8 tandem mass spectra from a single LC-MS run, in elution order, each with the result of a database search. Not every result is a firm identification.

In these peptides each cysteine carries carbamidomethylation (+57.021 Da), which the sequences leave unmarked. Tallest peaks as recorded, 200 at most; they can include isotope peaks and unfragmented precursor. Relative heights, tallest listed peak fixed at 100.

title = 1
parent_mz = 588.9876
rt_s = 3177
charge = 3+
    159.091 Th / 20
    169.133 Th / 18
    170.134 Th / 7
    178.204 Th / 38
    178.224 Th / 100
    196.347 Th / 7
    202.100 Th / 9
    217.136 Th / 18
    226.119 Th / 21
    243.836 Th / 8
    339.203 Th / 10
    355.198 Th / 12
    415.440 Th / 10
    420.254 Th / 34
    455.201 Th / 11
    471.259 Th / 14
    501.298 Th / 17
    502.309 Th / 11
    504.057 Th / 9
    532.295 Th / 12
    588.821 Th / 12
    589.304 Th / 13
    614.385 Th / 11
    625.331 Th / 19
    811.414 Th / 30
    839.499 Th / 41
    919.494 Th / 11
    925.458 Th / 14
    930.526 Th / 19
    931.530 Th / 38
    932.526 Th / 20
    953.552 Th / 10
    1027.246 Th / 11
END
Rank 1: K[GG]LDPGWNPQIPEKK picked at isotope +1
Probability: 85%
Also possible: something else (15%)
Mods: a diglycine remnant of ubiquitin on K1; From protein: Acyl-CoA-binding domain-containing protein 6 (ACBD6, Q9BR61); Neutral mass: 1763.941 Da (M+1 peak)
Assignments: y_4 (501.298); y_5 (614.385); y_7 (839.499); y_7^2 (420.254); y_8 (953.552); b_3 (471.259); b_5 (625.331); b_6 (811.414); b_7 (925.458); b_2-NH3 (339.203); int PEK (355.198); imm(W) (159.091)

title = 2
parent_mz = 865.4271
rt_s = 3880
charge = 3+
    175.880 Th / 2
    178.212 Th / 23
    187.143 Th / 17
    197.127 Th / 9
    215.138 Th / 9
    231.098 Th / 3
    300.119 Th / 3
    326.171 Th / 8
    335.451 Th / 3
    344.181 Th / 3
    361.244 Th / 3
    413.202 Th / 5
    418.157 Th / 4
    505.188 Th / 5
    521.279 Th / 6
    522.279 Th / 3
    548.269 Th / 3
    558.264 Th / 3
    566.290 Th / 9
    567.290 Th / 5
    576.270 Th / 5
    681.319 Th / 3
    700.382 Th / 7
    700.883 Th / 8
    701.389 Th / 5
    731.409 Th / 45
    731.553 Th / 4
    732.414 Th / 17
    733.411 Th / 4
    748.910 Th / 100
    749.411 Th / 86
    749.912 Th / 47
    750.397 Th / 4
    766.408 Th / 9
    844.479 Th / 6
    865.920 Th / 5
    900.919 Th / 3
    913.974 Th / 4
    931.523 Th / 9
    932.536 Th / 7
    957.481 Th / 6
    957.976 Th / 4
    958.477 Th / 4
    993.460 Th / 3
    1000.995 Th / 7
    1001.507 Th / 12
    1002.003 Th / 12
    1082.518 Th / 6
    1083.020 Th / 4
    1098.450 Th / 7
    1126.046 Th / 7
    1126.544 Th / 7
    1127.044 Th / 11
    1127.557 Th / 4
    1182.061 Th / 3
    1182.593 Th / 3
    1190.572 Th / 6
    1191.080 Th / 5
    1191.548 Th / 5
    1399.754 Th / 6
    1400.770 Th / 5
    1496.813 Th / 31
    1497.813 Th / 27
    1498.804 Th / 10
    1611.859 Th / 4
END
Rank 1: LTESYSSSQDPPEK[GG]SIPICTLK
Probability: 99%
Mods: a diglycine remnant of ubiquitin on K14; Precursor error: +0.5 ppm; From protein: Ubiquitin-like modifier-activating enzyme 1 (UBA1, P22314); Neutral mass: 2593.259 Da
Assignments: y_3 (361.244); y_4 (521.279); y_6 (731.409); y_8 (931.523); y_11 (1399.754); y_11^2 (700.382); y_12 (1496.813); y_12^2 (748.910); y_13 (1611.859); y_15^2 (913.974); y_16^2 (957.481); y_17^2 (1000.995); y_18^2 (1082.518); y_19^2 (1126.046); y_20^2 (1190.572); b_2 (215.138); b_3 (344.181); b_6 (681.319); b_10 (1098.450); y_20-NH3^2 (1182.061); b_2-H2O (197.127); b_3-H2O (326.171); b_4-H2O (413.202); b_5-H2O (576.270); a_2 (187.143); int TE (231.098); int SSQD (418.157); int PPEK[GG] (566.290); int PPEK[GG]SI (766.408); y_4 13C (522.279); int PPEK[GG] 13C (567.290); y_11^2 13C (700.883); y_11^2 13C2 (701.389); y_6 13C (732.414); y_6 13C2 (733.411); y_12^2 13C (749.411); y_12^2 13C2 (749.912); y_16^2 13C (957.976); y_16^2 13C2 (958.477); y_18^2 13C (1083.020); y_19^2 13C (1126.544); y_19^2 13C2 (1127.044); y_20^2 13C (1191.080); y_12 13C (1497.813)

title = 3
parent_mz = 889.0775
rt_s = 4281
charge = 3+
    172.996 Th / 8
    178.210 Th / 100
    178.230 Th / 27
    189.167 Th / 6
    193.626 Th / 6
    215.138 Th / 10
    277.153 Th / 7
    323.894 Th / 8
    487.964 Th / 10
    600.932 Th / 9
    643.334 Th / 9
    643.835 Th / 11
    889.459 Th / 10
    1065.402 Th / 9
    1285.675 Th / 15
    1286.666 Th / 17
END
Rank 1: LEENDDDAYLNSPWADNTALK[GG]R picked at isotope +1
Probability: 60%
Also possible: something else (40%)
Neutral mass: 2664.211 Da (M+1 peak)
Assignments: y_10 (1285.675); y_10^2 (643.334); b_9 (1065.402); a_2 (215.138); y_10^2 13C (643.835)

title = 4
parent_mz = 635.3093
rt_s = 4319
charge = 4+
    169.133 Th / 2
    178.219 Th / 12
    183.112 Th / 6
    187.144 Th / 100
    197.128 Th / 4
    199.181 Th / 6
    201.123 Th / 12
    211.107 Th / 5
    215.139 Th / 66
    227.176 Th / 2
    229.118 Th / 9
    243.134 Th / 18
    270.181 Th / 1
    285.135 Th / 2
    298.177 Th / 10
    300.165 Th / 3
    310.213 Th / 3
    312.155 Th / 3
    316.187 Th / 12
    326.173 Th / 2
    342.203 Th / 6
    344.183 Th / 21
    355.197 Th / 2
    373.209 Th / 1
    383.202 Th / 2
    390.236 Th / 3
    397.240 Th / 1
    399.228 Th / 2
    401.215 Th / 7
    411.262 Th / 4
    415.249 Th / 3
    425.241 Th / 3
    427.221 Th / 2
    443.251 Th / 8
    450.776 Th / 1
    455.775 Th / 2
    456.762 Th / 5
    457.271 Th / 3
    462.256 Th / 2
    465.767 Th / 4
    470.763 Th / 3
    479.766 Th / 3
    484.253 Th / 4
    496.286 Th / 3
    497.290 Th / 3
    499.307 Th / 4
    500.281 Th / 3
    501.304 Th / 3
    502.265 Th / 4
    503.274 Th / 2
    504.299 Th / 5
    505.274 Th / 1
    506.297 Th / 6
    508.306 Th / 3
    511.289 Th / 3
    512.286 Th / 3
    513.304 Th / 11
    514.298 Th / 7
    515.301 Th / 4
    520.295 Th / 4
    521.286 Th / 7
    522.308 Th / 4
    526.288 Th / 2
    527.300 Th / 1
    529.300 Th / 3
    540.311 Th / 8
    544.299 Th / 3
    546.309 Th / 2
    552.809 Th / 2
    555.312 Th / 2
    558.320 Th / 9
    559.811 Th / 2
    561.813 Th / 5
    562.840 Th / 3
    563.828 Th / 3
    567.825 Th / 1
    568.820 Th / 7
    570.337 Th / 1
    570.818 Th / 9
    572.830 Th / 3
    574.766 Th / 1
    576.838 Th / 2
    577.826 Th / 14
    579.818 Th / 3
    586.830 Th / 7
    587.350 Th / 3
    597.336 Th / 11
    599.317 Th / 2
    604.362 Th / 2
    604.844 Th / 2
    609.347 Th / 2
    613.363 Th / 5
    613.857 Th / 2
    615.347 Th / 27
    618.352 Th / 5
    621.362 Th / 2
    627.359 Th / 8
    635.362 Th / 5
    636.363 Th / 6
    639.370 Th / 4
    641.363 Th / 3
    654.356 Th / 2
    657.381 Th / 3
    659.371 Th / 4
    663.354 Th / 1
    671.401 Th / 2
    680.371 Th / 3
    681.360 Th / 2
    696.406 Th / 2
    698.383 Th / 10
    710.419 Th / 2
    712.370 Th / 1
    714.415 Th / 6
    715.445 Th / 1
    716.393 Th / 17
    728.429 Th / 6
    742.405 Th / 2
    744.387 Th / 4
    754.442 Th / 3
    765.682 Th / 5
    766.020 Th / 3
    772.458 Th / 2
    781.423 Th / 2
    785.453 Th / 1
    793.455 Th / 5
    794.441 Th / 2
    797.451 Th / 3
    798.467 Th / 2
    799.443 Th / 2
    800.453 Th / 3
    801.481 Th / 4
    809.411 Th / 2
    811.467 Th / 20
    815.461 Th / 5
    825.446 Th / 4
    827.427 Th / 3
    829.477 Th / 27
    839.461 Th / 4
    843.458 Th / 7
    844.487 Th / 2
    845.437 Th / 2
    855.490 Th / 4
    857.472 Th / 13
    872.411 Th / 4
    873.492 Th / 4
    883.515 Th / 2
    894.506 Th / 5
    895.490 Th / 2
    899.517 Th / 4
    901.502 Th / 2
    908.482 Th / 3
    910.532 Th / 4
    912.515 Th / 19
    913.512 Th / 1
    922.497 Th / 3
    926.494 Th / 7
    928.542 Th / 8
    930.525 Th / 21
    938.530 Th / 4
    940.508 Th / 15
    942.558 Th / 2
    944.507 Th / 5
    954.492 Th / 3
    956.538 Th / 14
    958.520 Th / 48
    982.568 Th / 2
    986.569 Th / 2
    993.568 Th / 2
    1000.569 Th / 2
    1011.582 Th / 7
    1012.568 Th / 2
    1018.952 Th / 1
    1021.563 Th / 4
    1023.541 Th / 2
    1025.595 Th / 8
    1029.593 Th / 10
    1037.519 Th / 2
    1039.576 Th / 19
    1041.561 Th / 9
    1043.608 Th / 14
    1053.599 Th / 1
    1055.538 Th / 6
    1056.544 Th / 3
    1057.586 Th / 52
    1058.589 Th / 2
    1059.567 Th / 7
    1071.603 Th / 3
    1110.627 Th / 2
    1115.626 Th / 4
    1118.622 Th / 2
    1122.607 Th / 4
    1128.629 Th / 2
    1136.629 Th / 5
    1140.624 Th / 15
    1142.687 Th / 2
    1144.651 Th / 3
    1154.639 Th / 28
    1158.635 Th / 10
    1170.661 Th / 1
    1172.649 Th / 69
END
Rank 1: none found
Neutral mass: 2537.208 Da

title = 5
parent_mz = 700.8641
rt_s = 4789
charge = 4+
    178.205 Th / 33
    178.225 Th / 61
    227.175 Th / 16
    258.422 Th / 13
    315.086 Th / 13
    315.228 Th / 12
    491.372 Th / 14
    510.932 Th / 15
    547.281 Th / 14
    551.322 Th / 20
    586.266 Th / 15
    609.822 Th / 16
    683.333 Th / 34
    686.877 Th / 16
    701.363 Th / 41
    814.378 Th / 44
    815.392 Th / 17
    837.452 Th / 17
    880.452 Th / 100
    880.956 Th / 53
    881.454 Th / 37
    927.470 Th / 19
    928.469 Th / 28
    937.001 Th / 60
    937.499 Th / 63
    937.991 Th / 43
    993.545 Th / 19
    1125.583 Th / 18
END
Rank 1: DLKPDNMLISNEGHIK[GG]LTDFGLSK picked at isotope +1
Probability: 85%
Also possible: something else (15%)
Mods: a diglycine remnant of ubiquitin on K16; From protein: Serine/threonine-protein kinase greatwall (MASTL, Q96GX5); Neutral mass: 2799.427 Da (M+1 peak)
Assignments: y_5 (551.322); y_11^2 (686.877); y_15^2 (880.452); y_16^2 (937.001); y_17^2 (993.545); b_6 (683.333); b_7 (814.378); b_8 (927.470); y_16-NH3^2 (928.469); int LI (227.175); y_15^2 13C (880.956); y_15^2 13C2 (881.454); y_16^2 13C (937.499)

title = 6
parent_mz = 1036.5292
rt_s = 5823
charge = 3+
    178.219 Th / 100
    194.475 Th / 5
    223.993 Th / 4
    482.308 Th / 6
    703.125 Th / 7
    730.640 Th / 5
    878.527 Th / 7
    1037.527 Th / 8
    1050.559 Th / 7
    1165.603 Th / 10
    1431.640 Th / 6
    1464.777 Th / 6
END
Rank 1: VGSLNCIVAVSQNMGIGK[GG]N[Deamidated]GDLPWPPLR
Probability: 60%
Also possible: something else (40%)
Neutral mass: 3106.566 Da
Assignments: y_4 (482.308); y_7 (878.527); y_9 (1050.559); y_10 (1165.603); y_12 (1464.777)

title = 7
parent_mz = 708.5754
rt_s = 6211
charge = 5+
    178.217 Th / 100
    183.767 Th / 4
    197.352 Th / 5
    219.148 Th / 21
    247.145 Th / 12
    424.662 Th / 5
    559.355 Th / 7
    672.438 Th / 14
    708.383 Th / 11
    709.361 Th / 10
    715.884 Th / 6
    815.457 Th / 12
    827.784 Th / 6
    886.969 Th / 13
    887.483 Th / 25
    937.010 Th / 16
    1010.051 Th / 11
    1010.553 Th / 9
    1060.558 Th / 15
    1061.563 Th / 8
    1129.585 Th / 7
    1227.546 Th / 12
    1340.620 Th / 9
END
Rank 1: FVIGN[Deamidated]GK[GG]NLVDFTFVENVVHGHILAAEQLSR
Probability: 50%
Also possible: FVIGNGK[GG]N[Deamidated]LVDFTFVENVVHGHILAAEQLSR (10%); something else (40%)
Neutral mass: 3537.841 Da
Assignments (top candidate): y_8 (887.483); y_13^2 (715.884); y_16^2 (886.969); y_18^2 (1010.051); y_19^2 (1060.558); b_2 (247.145); a_2 (219.148); y_18^2 13C (1010.553)

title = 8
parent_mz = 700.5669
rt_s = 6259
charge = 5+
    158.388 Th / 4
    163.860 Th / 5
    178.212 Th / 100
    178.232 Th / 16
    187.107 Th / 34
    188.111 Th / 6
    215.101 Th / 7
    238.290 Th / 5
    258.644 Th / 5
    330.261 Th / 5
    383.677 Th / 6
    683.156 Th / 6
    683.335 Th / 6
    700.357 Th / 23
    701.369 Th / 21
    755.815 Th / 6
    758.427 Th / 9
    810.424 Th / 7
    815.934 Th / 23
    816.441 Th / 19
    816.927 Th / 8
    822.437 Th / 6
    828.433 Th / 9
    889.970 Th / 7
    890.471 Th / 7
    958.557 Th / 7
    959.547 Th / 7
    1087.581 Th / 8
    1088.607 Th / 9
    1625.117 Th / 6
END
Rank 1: DVPLHALYDNVEK[GG]LFPGFEIETVK[GG]NNLR
Probability: 30%
Also possible: something else (70%)
Neutral mass: 3497.798 Da
Assignments: y_4^2 (258.644); y_5 (758.427); y_7 (958.557); y_8 (1087.581); y_13^2 (815.934); b_2 (215.101); a_2 (187.107); a_2 13C (188.111); y_13^2 13C (816.441)

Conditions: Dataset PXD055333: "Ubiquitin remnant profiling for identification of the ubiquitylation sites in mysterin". Sample: Homo sapiens. Sample conditions: strain: HEK293T; material: cells; genotype: mysterin RING finger mutant (H4014N) overexpression; extract: K-ε-GG ubiquitin remnant peptide enrichment. Protease: trypsin. Spectra were recorded on Orbitrap Fusion Lumos using HCD fragmentation.